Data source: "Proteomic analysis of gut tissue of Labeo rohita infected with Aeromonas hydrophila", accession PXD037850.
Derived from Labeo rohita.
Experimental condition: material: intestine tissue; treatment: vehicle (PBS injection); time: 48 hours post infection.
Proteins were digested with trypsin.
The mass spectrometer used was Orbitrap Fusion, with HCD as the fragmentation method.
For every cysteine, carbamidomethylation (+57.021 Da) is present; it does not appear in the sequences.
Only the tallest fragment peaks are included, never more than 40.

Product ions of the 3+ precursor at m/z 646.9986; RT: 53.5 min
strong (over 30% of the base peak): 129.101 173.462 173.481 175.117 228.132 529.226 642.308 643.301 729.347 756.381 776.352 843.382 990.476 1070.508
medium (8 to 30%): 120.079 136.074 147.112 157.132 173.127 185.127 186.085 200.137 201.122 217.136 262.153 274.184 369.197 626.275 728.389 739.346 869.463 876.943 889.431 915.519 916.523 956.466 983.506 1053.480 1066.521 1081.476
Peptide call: KVDDGQIININSICGHR [confident, 99%]
Modified residues: only the fixed ones
Error: -0.1 ppm
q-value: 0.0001
Neutral mass: 1937.974 Da
Fragment annotation: y7 at 843.382, b7 at 756.381, b6 at 643.301, y4 at 529.226, y6 at 729.347, y9 at 1070.508, y1 at 175.117, y5 at 642.308, int(IN) at 228.132, b9 at 983.506, int(IN-CO) at 200.137, b8 at 869.463, int(SI-CO) at 173.127, y8 at 956.466, y9-NH3 at 1053.480, y3 at 369.197, int(SI) at 201.122, a7 at 728.389, b6-NH3 at 626.275, int(GQ) at 186.085